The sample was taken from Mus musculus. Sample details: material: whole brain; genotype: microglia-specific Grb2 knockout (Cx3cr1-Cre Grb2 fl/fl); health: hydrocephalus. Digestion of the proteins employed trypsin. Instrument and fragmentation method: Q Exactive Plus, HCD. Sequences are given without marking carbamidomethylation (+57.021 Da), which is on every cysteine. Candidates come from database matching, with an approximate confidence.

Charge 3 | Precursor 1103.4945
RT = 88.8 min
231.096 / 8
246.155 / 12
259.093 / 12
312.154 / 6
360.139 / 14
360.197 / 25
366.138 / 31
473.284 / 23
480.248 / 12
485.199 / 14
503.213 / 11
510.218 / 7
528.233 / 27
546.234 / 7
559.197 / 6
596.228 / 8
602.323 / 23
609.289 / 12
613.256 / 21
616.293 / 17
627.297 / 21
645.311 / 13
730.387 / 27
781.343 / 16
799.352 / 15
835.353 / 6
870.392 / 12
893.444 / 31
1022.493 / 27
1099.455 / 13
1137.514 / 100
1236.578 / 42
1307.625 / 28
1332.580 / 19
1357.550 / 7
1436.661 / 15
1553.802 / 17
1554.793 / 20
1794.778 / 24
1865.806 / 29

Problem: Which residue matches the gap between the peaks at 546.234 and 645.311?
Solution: The gap is 99.077, which matches valine (V), residue mass 99.068.

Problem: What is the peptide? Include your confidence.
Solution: VTEESVPSGENQSVAGGDEEAVDEYQELNAR
P(correct): 0.99

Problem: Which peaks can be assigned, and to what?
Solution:
m/z 231.10: TE internal
m/z 246.16: y(2)
m/z 259.09: EE internal
m/z 312.15: b(3)-H2O
m/z 360.14: TEE internal
m/z 360.20: y(3)
m/z 473.28: y(4)
m/z 485.20: PSGEN internal
m/z 528.23: b(5)-H2O
m/z 546.23: b(5)
m/z 602.32: y(5)
m/z 613.26: PSGENQ internal
m/z 627.30: b(6)-H2O
m/z 645.31: b(6)
m/z 730.39: y(6)
m/z 893.44: y(7)
m/z 1022.49: y(8)
m/z 1137.51: y(9)
m/z 1236.58: y(10)
m/z 1307.63: y(11)
m/z 1332.58: y(25)^2+
m/z 1436.66: y(12)
m/z 1794.78: y(16)
m/z 1865.81: y(17)

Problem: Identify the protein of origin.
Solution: Exocyst complex component 1 (Exoc1, Q6P1Y9), residues 143 to 173.

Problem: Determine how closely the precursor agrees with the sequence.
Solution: Calculation gives m/z 1103.4940, hence an error of +0.5 ppm.